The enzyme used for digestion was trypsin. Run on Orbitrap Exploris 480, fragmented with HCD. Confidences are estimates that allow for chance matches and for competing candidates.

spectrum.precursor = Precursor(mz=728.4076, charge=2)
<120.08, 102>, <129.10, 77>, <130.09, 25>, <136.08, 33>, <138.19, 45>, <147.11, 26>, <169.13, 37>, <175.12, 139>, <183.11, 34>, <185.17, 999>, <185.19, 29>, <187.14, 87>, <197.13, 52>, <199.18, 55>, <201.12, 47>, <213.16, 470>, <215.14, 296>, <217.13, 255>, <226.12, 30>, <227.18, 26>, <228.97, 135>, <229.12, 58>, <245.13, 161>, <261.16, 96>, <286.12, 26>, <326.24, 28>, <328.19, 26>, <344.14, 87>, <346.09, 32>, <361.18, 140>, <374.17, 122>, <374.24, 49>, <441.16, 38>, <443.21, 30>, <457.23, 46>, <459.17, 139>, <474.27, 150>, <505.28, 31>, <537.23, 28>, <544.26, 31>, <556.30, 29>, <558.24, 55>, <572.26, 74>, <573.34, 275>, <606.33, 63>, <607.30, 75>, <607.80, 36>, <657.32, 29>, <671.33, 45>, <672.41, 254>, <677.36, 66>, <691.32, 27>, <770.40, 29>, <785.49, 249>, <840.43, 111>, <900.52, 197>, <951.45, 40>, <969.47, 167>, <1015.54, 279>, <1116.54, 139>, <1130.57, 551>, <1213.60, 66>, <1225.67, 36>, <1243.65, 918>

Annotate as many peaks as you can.
175.12 -> y1, 361.18 -> y3, 474.27 -> y4, 573.34 -> y5, 672.41 -> y6, 785.49 -> y7, 900.52 -> y8, 1015.54 -> y9, 1130.57 -> y10, 1243.65 -> y11, 213.16 -> b2, 326.24 -> b3, 556.30 -> b5, 671.33 -> b6, 185.17 -> a2, 199.18 -> int IL-CO, 201.12 -> int LD-CO, 227.18 -> int IL, 229.12 -> int LD, 328.19 -> int DLV, 344.14 -> int LDD, 346.09 -> int DDD, 443.21 -> int DDLV, 459.17 -> int LDDD

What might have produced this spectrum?
1. VILDDDLVVIGER	99%
Further peaks fit a co-eluting peptide: ELPFEYATMLNK, 2+, precursor 728.36. Ions: 147.11 -> y1, 261.16 -> y2, 374.24 -> y3, 677.36 -> y6, 840.43 -> y7, 951.45 -> b8, 969.47 -> y8, 1116.54 -> y9, 1213.60 -> y10